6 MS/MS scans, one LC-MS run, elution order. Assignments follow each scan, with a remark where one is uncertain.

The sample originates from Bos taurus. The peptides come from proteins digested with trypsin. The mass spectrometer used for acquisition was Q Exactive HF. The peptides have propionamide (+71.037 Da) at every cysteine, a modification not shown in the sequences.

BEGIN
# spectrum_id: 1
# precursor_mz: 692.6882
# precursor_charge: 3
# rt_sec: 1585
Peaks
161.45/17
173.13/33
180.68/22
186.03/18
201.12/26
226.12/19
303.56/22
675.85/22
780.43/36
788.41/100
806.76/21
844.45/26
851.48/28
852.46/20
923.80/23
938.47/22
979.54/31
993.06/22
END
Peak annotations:
| m/z | ion |
|---|---|
| 780.43 | y7 |
| 851.48 | y8 |
| 979.54 | y10 |
| 675.85 | y14^2+ |
| 788.41 | y16^2+ |
| 852.46 | y17^2+ |
| 938.47 | y19^2+ |
| 201.12 | b2 |
| 173.13 | a2 |
| 226.12 | internal-QP |
Proposed sequence: VTN[Deamidated]GQPQQATAGAASGGYIKR (prob. 85%)
Formula: C87H142N28O31 | Error: +1.5 ppm | Stretches of unproven order: V1-T2, N3-G4, P6-Q7, Q8-A11, G12-A13, S15-R21

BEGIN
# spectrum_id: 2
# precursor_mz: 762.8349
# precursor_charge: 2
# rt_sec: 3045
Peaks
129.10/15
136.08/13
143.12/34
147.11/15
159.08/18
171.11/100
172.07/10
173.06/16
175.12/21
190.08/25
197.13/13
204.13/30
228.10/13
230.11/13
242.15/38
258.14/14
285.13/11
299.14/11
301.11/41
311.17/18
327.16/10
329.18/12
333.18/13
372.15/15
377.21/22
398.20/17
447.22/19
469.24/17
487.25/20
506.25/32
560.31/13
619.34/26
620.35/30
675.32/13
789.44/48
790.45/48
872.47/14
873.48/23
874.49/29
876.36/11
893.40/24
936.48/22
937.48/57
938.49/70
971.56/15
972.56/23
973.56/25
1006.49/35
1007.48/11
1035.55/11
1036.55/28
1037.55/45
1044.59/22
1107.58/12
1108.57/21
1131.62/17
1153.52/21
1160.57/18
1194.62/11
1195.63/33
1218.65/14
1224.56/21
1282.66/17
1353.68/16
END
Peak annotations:
| m/z | ion |
|---|---|
| 147.11 | y1 |
| 204.13 | y2 |
| 333.18 | y3 |
| 447.22 | y4 |
| 560.31 | y5 |
| 675.32 | y6 |
| 893.40 | y7 |
| 1006.49 | y8 |
| 1153.52 | y9 |
| 1224.56 | y10 |
| 173.06 | b2 |
| 301.11 | b3 |
| 372.15 | b4 |
| 129.10 | y1-H2O |
Proposed sequence: DGQAM[Oxidation]LW[Dioxidation]DLNEGK (prob. 90%)
Formula: C63H97N17O25S | Error: -0.6 ppm | Stretches of unproven order: D1-G2

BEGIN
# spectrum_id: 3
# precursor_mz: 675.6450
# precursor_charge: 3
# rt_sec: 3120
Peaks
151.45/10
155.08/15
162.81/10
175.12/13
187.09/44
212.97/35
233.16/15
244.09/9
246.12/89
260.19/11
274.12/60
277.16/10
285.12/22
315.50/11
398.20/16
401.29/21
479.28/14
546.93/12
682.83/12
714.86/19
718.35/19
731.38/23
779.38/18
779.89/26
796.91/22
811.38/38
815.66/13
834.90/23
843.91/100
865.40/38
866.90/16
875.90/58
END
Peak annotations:
| m/z | ion |
|---|---|
| 175.12 | y1 |
| 401.29 | y3 |
| 479.28 | y8^2+ |
| 682.83 | y11^2+ |
| 811.38 | y13^2+ |
| 875.90 | y14^2+ |
| 274.12 | b2 |
| 779.38 | y13-CH4SO^2+ |
| 843.91 | y14-CH4SO^2+ |
| 866.90 | y14-H2O^2+ |
| 246.12 | a2 |
| 779.89 | y13-CH4SO^2+ 13C |
Proposed sequence: SWEEQM[Oxidation]MEVGREDLIR via the M+1 peak (prob. 55%); SWEEQMM[Oxidation]EVGREDLIR via the M+1 peak (prob. 35%)
Positional isomers that this scan does not fully resolve.

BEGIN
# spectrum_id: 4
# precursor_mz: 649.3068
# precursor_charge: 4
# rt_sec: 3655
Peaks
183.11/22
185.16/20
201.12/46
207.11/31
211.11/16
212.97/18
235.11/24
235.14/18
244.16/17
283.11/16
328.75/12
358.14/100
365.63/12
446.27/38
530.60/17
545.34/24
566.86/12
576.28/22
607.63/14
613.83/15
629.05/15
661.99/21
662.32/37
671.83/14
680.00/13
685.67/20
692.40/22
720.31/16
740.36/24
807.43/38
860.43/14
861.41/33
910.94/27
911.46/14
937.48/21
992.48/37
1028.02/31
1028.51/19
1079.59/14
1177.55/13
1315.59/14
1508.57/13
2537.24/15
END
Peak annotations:
| m/z | ion |
|---|---|
| 446.27 | y4 |
| 545.34 | y5 |
| 692.40 | y6 |
| 807.43 | y7 |
| 1079.59 | y10 |
| 613.83 | y11^2+ |
| 861.41 | y15^2+ |
| 910.94 | y16^2+ |
| 607.63 | y16^3+ |
| 992.48 | y17^2+ |
| 661.99 | y17^3+ |
| 685.67 | y18^3+ |
| 211.11 | b2-H2O |
| 358.14 | b3-H2O |
| 201.12 | a2 |
| 207.11 | internal-YA-CO |
| 235.11 | internal-YA |
| 662.32 | y17^3+ 13C |
Proposed sequence: EVM[Oxidation]YAYVDQHDFSGKDFVSALR via the M+1 peak (prob. 90%)
Formula: C116H169N29O37S | Stretches of unproven order: E1-Y4, D8-D11, S13-K15, S19-R22

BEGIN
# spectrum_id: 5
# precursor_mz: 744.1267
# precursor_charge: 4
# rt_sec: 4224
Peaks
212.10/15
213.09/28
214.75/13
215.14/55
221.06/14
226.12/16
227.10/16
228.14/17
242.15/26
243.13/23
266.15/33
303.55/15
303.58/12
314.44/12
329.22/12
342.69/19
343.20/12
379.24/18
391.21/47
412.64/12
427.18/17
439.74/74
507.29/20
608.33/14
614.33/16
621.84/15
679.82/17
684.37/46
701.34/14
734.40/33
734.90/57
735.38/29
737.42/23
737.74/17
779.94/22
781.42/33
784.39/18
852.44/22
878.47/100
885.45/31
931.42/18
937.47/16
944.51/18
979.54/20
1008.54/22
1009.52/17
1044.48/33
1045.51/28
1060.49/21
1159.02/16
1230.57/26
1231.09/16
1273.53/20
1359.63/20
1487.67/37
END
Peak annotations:
| m/z | ion |
|---|---|
| 684.37 | y6 |
| 342.69 | y6^2+ |
| 781.42 | y7 |
| 391.21 | y7^2+ |
| 878.47 | y8 |
| 439.74 | y8^2+ |
| 979.54 | y9 |
| 215.14 | b2 |
| 931.42 | b8 |
| 1044.48 | b9 |
| 1230.57 | b10 |
| 679.82 | b12^2+ |
| 1487.67 | b13 |
| 734.40 | y14-H2O^2+ |
| 734.90 | y14-NH3^2+ |
| 227.10 | internal-EP |
| 242.15 | internal-LQ |
| 266.15 | internal-PPA |
| 343.20 | internal-LQT |
| 379.24 | internal-PPAL |
| 507.29 | internal-PPALQ |
Proposed sequence: TITEYAHDIWGAEPPALQTPPPSLPRD via the M+1 peak (prob. 90%)
Formula: C135H202N34O42 | Stretches of unproven order: T1-I2, T3-D8, G11-A12, P14-Q18, P22-D27

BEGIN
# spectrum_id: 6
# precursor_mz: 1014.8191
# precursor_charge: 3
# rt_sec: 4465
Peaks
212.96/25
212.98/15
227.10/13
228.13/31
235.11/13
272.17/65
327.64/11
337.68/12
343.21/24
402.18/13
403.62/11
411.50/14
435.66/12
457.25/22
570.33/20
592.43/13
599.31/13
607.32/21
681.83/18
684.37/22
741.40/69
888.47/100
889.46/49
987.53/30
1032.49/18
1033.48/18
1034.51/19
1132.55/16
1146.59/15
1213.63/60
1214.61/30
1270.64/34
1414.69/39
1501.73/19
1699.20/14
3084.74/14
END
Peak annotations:
| m/z | ion |
|---|---|
| 272.17 | y2 |
| 343.21 | y3 |
| 457.25 | y4 |
| 570.33 | y5 |
| 684.37 | y6 |
| 741.40 | y7 |
| 888.47 | y8 |
| 987.53 | y9 |
| 1213.63 | y11 |
| 607.32 | y11^2+ |
| 1270.64 | y12 |
| 1414.69 | y14 |
| 1501.73 | y15 |
| 228.13 | b2 |
| 1032.49 | b10 |
| 1214.61 | b12-CH4SO |
| 227.10 | internal-PE |
| 235.11 | internal-FS |
Proposed sequence: VQINM[Oxidation]SQGSAVFDFSGSGPEVFGNLNAPR via the M+1 peak (prob. 95%)
Formula: C132H201N37O44S | Stretches of unproven order: V1-Q2, I3-A10, V11-F14, G16-S17, P19-E20, P28-R29